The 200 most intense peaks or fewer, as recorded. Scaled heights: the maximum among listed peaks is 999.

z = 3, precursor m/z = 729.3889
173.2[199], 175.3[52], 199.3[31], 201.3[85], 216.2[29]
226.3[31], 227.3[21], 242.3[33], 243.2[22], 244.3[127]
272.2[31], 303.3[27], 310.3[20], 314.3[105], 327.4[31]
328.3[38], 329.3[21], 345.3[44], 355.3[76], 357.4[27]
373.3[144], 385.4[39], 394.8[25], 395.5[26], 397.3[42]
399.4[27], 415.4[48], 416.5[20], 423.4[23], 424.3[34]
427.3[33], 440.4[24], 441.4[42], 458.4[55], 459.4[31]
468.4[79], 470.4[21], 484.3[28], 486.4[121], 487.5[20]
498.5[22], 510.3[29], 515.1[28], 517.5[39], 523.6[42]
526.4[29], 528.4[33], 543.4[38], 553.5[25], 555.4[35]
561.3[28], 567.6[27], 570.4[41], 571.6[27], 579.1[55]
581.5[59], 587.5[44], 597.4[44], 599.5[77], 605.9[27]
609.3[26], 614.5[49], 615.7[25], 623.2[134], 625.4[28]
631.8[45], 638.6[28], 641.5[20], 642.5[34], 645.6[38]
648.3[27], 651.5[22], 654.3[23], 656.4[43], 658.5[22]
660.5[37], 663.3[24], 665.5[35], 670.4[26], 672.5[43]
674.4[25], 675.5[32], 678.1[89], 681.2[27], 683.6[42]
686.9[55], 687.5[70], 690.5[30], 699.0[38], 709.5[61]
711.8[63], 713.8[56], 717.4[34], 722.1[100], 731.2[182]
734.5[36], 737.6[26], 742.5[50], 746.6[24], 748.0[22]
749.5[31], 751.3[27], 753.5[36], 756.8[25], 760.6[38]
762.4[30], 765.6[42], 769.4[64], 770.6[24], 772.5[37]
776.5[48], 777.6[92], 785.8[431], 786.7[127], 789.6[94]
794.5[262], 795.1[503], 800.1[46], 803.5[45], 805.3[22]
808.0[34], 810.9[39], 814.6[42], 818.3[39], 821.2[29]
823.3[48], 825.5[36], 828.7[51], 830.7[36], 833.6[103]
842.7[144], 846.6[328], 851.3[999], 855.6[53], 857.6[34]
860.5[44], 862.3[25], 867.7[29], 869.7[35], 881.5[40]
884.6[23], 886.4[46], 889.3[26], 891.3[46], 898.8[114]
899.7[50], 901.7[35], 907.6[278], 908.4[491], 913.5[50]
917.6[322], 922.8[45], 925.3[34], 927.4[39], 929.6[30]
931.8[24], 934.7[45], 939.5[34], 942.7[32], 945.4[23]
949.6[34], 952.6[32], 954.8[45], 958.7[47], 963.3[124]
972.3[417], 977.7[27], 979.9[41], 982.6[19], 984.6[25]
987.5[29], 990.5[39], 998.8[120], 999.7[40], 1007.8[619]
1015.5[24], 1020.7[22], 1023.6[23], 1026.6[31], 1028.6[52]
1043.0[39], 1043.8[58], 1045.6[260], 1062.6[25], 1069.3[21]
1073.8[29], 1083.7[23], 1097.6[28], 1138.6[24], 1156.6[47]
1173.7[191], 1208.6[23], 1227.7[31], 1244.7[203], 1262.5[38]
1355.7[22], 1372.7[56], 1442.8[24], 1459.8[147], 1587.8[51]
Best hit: TAAELLQSQAQQAGGSQTLKR
Chance of being right: 99%
Mods: none
Molecular formula: C90H156N30O33
Precursor mass error: -0.1 ppm
Matched intensity: 42%
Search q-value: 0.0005
Precursor neutral mass: 2185.145 Da
Residues whose order the peaks leave open: T1-A2, G15-S16, Q17-L19
Annotated peaks: {"173.2": "b2", "175.3": "y1", "216.2": "a3", "244.3": "b3", "303.3": "y2", "373.3": "b4", "486.4": "b5", "487.5": "b5 13C", "599.5": "b6", "623.2": "y12^2+", "645.6": "y5", "678.1": "y13-18^2+", "789.6": "y7", "794.5": "y15^2+", "814.6": "b8", "846.6": "y8", "851.3": "y16^2+", "898.8": "y17-18^2+", "907.6": "y17^2+", "917.6": "y9", "963.3": "y18-18^2+", "972.3": "y18^2+", "998.8": "y19-18^2+", "1007.8": "y19^2+", "1045.6": "y10", "1173.7": "y11", "1244.7": "y12", "1372.7": "y13", "1459.8": "y14", "1587.8": "y15"}

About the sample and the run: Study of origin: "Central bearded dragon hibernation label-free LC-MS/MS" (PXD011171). Taxon: Pogona vitticeps. Cleaved with trypsin. Spectrometer: Orbitrap Fusion Lumos. Fragment tolerance: 0.5 m/z.